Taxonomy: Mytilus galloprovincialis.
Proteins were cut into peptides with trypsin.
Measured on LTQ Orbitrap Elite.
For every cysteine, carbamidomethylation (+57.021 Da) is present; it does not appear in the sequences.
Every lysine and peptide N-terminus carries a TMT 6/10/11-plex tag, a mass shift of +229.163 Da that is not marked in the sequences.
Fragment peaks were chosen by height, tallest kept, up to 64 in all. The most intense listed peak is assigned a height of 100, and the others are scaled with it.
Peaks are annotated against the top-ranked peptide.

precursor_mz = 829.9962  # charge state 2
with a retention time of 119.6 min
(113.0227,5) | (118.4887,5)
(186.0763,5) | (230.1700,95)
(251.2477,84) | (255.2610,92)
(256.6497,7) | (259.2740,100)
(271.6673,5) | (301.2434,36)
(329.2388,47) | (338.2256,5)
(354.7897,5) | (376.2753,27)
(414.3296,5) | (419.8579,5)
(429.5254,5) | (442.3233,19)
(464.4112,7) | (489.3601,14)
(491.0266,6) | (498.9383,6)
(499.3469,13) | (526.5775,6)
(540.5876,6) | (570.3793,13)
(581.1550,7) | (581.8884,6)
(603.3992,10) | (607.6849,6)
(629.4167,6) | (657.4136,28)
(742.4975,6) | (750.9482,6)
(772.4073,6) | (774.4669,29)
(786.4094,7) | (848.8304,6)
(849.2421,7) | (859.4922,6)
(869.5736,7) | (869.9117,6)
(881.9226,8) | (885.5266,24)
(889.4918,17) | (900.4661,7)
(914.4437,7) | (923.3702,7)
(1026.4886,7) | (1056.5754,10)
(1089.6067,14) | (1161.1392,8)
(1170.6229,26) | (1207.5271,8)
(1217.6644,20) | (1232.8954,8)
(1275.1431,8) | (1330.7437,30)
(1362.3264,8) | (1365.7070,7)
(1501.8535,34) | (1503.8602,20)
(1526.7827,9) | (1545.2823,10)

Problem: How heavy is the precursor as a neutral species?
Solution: Neutral mass: 1657.978 Da; formula: (m/z − 1.00728) × 2.

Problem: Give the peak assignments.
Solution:
y1 +K: 376.28
y2 +I: 489.36
y3 +N: 603.40
y5 +GN: 774.47
y6 +D: 889.49
y8 +SI: 1089.61
y10 +GA: 1217.66
y11 +I: 1330.74
b1 +V: 329.24
b2 +I: 442.32
b3 +G: 499.35
b4 +A: 570.38
b5 +S: 657.41
b7 +ID: 885.53
b9 +GN: 1056.58
b10 +N: 1170.62
a1: 301.24
a2: 414.33
a5: 629.42
cleaved tag: 230.17

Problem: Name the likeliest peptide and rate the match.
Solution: VIGASIDGNNIK
Estimated probability: 99%

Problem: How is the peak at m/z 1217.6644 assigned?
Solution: What appears at m/z 1217.6644 is y10, namely the last 10 residues (GASIDGNNIK), charge 1+.

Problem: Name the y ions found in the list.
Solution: y1, y2, y3, y5, y6, y8, y10 and y11.

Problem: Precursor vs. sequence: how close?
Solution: The calculated m/z comes out at 829.9957, for an error of +0.6 ppm.

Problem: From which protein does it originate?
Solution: Dihydrolipoyl dehydrogenase (MGAL_10B044191, A0A8B6DQH5), residues 274 to 285.